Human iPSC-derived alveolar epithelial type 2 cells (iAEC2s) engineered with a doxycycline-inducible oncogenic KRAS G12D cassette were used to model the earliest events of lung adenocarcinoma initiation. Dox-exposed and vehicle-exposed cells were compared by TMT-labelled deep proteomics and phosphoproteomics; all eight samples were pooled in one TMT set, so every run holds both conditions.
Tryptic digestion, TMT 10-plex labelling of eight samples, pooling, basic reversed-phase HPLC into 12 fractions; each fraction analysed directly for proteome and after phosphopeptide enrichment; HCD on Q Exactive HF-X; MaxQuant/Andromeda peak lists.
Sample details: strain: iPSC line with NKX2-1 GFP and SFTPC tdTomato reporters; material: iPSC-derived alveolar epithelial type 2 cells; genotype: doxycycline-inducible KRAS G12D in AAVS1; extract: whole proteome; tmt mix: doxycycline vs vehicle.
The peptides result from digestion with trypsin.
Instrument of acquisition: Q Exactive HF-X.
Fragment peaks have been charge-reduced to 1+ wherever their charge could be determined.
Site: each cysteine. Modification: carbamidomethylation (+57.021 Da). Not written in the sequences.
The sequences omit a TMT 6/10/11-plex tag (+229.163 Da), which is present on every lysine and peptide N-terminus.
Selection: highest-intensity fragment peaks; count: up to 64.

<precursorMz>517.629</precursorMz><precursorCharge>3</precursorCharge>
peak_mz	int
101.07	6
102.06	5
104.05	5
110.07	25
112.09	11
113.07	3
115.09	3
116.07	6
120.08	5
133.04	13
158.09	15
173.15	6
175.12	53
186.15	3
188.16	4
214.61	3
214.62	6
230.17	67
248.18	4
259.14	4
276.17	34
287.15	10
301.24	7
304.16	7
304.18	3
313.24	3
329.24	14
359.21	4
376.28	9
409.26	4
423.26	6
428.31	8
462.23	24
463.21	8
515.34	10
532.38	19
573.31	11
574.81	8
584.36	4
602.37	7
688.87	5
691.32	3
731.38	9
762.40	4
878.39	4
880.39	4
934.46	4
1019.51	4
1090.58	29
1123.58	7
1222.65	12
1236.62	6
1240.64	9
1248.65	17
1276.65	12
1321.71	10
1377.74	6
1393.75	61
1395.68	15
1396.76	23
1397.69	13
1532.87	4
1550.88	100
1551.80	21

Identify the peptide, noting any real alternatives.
{"VVSSCQEKR": "99%"}

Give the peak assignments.
175.12 = y1 +R, 532.38 = y2 +K, 1123.58 = y7, 1222.65 = y8 +V, 329.24 = b1 +V, 428.31 = b2 +V, 515.34 = b3 +S, 602.37 = b4 +S, 762.40 = b5 +C, 1019.51 = b7 +QE, 158.09 = y1-NH3, 584.36 = b4-H2O, 301.24 = a1, 1550.88 = precursor, 101.07 = Q immonium, 102.06 = E immonium, 112.09 = R-NH3 immonium, 133.04 = C(cam) immonium, 230.17 = whole tag

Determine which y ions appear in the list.
y1, y2, y7 and y8.

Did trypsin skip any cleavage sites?
Uncut after K8; total 1.